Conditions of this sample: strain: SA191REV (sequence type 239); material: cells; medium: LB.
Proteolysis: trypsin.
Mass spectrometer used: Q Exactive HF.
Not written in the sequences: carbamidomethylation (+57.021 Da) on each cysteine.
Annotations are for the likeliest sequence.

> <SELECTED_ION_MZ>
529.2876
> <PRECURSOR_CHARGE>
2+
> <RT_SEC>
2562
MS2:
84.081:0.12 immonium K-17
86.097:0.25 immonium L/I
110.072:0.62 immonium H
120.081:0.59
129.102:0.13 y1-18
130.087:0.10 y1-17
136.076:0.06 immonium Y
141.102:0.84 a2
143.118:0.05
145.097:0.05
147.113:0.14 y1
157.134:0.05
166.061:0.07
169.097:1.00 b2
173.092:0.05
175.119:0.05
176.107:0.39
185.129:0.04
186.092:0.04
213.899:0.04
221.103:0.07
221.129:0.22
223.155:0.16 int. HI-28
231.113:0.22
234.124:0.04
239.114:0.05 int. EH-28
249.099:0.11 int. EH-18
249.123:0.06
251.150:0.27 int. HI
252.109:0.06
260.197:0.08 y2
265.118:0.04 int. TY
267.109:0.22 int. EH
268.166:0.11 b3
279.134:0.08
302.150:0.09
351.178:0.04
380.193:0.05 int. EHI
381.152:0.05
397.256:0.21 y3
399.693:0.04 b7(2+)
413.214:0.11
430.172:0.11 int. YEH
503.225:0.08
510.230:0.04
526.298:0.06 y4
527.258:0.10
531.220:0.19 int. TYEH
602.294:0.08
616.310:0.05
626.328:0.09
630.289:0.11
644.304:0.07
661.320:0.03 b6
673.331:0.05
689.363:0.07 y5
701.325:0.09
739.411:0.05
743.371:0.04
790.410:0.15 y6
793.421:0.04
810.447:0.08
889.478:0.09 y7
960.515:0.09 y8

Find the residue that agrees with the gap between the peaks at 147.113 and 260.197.
Difference 113.084, in line with leucine or isoleucine (L/I) (residue mass 113.084).

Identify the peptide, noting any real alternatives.
1) PAVTYEHIK (confidence 99%)

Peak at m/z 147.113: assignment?
That peak, m/z 147.113, is y1: the last residue (K), charge 1+.

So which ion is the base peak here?
m/z 169.097 is b2: the first 2 residues (PA), charge 1+.

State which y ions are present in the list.
y1, y2, y3, y4, y5, y6, y7 and y8.

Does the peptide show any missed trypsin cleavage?
It has none.